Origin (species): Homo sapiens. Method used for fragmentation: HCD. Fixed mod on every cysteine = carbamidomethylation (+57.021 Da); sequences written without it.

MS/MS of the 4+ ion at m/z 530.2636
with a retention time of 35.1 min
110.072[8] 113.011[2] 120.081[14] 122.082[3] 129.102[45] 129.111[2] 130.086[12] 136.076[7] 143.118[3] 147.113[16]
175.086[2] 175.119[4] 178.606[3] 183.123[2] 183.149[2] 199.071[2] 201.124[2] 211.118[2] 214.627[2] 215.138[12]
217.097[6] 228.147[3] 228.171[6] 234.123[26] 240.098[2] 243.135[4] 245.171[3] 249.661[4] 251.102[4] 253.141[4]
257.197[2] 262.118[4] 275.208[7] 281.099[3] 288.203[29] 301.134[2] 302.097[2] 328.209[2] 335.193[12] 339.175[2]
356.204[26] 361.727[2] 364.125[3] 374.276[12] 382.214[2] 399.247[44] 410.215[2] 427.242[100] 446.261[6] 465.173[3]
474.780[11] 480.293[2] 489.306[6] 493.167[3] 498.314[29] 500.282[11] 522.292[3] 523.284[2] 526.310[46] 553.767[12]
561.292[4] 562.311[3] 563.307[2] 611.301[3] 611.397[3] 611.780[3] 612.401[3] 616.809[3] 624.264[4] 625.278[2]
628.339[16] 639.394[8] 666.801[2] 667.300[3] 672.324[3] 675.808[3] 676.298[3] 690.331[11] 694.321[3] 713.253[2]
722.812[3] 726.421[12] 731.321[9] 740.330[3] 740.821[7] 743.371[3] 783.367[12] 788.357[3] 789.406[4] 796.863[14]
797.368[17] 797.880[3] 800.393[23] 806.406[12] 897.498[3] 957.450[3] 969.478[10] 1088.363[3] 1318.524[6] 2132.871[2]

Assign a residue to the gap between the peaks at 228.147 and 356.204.
Subtraction gives 128.057, which matches the residue mass of glutamine (Q) (128.059).

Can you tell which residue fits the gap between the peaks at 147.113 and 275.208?
The gap comes to 128.095. The residue that fits is lysine (K), residue mass 128.095.

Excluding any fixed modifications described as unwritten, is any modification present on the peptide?
No, there is none to report.

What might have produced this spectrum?
RAQAVLEEDHYGMEDVKK
Chance of being right: 0.99

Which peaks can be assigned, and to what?
H immonium = 110.07, y(1)-H2O = 129.10, a(1) = 129.11, y(1)-NH3 = 130.09, Y immonium = 136.08, y(1) = 147.11, b(3)++ = 178.61, b(2)-NH3 = 211.12, internal LE-CO = 215.14, b(2) = 228.15, internal VK = 228.17, internal LE = 243.14, y(2)-H2O = 257.20, y(2) = 275.21, a(3) = 328.21, b(3)-NH3 = 339.18, b(3) = 356.20, y(3) = 374.28, a(4) = 399.25, b(4)-NH3 = 410.22, b(4) = 427.24, y(4) = 489.31, a(5) = 498.31, b(5) = 526.31, y(9)++ = 553.77, a(6) = 611.40, b(6) = 639.39, y(11)-H2O++ = 666.80, y(11)-NH3++ = 667.30, y(11)++ = 675.81, y(12)-H2O++ = 731.32, y(12)++ = 740.33, y(13)-NH3++ = 788.36, y(13)++ = 796.86, y(13)++ M+1 = 797.37, y(7) = 806.41, y(8) = 969.48

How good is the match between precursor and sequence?
Error in ppm: +2.0 (calculated m/z 530.2626).

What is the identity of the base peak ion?
The signal at m/z 427.242 is annotated b(4): the first 4 residues (RAQA), charge 1+.